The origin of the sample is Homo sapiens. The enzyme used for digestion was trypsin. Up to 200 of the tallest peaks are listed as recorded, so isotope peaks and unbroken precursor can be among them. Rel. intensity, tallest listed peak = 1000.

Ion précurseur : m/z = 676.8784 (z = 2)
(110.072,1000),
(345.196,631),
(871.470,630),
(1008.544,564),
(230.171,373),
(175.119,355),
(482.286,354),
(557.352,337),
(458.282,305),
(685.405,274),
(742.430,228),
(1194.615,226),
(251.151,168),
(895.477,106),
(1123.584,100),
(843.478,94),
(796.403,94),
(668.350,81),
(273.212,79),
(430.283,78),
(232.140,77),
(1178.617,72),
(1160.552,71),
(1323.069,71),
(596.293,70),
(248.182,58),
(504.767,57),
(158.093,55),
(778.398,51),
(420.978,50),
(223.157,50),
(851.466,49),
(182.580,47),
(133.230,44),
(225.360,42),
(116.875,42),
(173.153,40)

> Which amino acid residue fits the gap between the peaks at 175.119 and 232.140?
Observed difference: 57.021. Matching residue: glycine (G). Residue mass: 57.021.

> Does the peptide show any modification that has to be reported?
Reportable modification: yes; a TMT 6/10/11-plex tag on the N-terminus.

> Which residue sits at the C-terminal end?
Arginine (R)

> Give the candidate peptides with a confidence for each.
1. (tmt)-DLVQGEHLGR (99%)

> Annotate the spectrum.
175.119  y_1
232.140  y_2
482.286  y_4
668.350  y_6
796.403  y_7
895.477  y_8
345.196  b_1
458.282  b_2
557.352  b_3
685.405  b_4
742.430  b_5
871.470  b_6
1008.544  b_7
504.767  b_7^2
1178.617  b_9
158.093  y_1-NH3
778.398  y_7-H2O
430.283  a_2
843.478  a_6
223.157  int HL-CO
251.151  int HL
110.072  immonium H
230.171  tag ion

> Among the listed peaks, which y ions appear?
y1, y2, y4, y6, y7 and y8.

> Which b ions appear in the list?
b1, b2, b3, b4, b5, b6, b7 and b9.

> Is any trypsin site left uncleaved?
Zero missed sites.